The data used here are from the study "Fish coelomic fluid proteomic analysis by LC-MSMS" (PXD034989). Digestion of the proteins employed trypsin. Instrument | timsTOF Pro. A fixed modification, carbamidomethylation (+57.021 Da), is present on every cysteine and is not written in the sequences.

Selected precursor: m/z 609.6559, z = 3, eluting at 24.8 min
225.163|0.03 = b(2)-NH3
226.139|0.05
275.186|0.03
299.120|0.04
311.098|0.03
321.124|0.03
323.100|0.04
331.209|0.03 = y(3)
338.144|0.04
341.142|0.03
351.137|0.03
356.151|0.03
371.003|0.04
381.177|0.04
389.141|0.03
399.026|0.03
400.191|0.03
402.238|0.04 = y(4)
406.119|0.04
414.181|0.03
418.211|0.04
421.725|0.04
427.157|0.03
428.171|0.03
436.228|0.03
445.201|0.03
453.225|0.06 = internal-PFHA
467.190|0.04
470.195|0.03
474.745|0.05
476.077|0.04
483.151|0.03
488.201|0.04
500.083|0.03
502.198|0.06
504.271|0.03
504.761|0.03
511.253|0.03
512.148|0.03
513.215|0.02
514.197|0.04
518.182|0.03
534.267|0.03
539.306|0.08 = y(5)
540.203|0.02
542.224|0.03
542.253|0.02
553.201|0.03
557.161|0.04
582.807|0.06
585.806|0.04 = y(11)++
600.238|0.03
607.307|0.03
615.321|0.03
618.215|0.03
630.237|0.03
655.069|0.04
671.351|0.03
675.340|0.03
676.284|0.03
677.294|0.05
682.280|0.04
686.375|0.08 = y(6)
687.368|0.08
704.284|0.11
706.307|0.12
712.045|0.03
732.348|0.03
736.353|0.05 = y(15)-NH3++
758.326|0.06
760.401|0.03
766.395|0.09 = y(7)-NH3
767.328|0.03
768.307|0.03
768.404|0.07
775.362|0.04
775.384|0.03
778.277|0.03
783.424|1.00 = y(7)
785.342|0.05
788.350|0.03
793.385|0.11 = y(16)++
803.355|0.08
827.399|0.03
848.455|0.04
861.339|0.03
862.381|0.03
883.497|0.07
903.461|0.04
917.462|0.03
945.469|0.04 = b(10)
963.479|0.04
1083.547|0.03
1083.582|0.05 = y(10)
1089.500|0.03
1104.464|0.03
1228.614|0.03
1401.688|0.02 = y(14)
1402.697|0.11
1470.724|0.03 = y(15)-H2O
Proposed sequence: LKPSSSGSSNVPFHAGVR
Match confidence: secure, 99%
Competing matches: none found
Elemental formula: C79H127N25O25
Error: +1.3 ppm
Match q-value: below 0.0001
Protein: Uncharacterized protein (A0A8D0CQW3)